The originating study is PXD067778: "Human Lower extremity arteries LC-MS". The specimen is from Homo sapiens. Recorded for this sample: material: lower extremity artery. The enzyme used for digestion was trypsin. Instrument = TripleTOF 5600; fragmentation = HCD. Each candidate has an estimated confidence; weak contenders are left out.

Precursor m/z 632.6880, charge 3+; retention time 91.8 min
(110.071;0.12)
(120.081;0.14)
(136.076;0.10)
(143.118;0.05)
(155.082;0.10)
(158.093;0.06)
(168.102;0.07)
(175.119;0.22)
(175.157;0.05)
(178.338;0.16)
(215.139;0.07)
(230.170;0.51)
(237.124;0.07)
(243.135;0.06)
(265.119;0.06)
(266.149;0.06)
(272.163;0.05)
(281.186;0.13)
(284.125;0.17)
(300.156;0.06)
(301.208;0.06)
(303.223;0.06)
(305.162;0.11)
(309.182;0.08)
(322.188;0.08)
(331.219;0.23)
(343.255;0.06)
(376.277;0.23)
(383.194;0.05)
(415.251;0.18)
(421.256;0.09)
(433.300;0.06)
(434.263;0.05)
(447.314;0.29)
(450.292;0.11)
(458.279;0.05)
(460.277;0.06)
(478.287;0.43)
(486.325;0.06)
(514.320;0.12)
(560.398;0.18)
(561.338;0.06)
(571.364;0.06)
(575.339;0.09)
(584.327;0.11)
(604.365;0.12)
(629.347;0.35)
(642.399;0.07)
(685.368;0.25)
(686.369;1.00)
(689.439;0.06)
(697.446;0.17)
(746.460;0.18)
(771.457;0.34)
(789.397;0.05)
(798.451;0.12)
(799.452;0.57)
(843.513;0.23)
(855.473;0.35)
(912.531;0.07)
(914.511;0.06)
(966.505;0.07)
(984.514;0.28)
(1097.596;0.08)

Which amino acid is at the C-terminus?
R (arginine).

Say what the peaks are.
120.081 = imm(F), 136.076 = imm(Y), 158.093 = y1-NH3, 175.119 = y1, 215.139 = internal-LT, 230.170 = intact tag, 237.124 = internal-TY-CO, 243.135 = internal-LE, 265.119 = internal-TY, 272.163 = internal-GLT, 300.156 = internal-LEG, 301.208 = b1, 305.162 = y2-NH3, 322.188 = y2, 415.251 = b2, 421.256 = y3, 486.325 = a3, 514.320 = b3, 629.347 = b4, 685.368 = y5, 686.369 = b5, 771.457 = a6, 798.451 = y6, 799.452 = b6, 855.473 = y7, 912.531 = b7, 966.505 = y8-H2O, 984.514 = y8, 1097.596 = y9

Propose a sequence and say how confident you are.
- (+229.16)-ANVDGLLEGLTYVFR: 99%

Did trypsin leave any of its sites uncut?
None were missed.

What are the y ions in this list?
y1, y2, y3, y5, y6, y7, y8 and y9.